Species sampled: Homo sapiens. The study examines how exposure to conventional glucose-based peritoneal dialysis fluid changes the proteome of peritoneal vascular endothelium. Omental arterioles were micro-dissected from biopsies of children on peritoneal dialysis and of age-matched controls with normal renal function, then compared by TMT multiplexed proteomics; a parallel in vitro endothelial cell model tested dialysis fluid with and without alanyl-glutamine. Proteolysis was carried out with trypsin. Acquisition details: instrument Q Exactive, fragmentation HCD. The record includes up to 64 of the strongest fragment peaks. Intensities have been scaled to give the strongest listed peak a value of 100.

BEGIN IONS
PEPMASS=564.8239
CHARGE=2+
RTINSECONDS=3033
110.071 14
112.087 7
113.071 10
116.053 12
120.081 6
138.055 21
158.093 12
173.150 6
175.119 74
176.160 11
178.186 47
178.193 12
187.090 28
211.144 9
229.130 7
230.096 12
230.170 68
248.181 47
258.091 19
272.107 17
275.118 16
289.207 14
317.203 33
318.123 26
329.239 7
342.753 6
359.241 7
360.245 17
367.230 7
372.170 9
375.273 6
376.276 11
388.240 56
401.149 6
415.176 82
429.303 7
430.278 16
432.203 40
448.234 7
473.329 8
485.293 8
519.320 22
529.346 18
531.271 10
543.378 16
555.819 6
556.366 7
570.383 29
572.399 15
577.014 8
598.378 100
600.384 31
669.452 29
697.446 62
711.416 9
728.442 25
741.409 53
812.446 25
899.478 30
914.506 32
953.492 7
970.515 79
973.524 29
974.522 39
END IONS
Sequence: (tmt)-SAPLVPC(cam)R
Conf.: 99%
Modifications: a TMT 6/10/11-plex tag on the N-terminus and carbamidomethylation on C7
Elemental formula: C46[13C]4H86N13[15N]O13S
Precursor error: +0.7 ppm
Cleavages seen: 6 of 7
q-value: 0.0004
Protein match: Solute carrier family 22 member 3 (SLC22A3, O75751)
Precursor neutral mass: 1127.633 Da
Order taken from the database: P6-C7
Fragment matches: 598.378 -> b4, 415.176 -> y3-NH3, 175.119 -> y1, 230.170 -> cleaved tag, 697.446 -> b5, 388.240 -> b2, 741.409 -> y6, 432.203 -> y3, 317.203 -> b1, 669.452 -> a5, 570.383 -> a4, 318.123 -> y2-NH3, 812.446 -> y7, 258.091 -> PC(cam) internal, 360.245 -> a2, 289.207 -> a1, 230.096 -> PC(cam)-CO internal, 158.093 -> y1-NH3, 531.271 -> y4, 211.144 -> PL internal, 485.293 -> b3, 112.087 -> imm(R-NH3), 555.819 -> p-H2O++